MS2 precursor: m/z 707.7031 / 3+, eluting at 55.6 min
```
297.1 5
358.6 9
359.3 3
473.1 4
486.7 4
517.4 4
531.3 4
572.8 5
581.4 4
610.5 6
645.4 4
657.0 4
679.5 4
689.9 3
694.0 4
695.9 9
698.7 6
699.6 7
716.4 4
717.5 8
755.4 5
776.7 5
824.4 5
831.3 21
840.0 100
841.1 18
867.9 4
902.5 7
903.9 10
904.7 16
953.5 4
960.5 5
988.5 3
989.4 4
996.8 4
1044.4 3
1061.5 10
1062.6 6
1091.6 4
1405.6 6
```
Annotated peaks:
297.1: b4-18
358.6: y6(2+)
517.4: y4
581.4: b13(2+)
610.5: y11(2+)
645.4: y5
716.4: y6
755.4: b9
831.3: y7
840.0: y16(2+)
902.5: b10
903.9: y17(2+)
953.5: y18(2+)
960.5: y8
989.4: b11
1061.5: y9
1062.6: y9 isotope
1405.6: b15
Candidates, best first:
  GGTVKPASGFSATEDAQTLRK, probability 0.99
Modified residues: none; Chemical formula: C90H149N27O32; Theoretical neutral mass: 2120.0862 Da; Explained intensity: 63%; Bond coverage: 12 of 20; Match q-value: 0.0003; Taxon: Canis lupus; Order not shown by the fragments: G1-T3, P6-G9, T18-K21

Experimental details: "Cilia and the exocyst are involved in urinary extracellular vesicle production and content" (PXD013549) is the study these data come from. Species of origin: Canis lupus familiaris. EVs from conditioned medium isolated by differential ultracentrifugation (143,000 x g); reduced, alkylated, trypsin-digested with deoxycholate, Strata-X cleanup; nano-LC C18 5–50% acetonitrile gradient on Orbitrap Elite. Sample conditions: strain: MDCK; material: extracellular vesicles from conditioned medium; medium: MEM with 5% exosome-depleted FBS; extract: ultracentrifugation pellet, tryptic digest. The proteins underwent trypsin digestion. Measured on LTQ Orbitrap Elite. Low-resolution MS/MS; allow 0.5 m/z on fragment masses.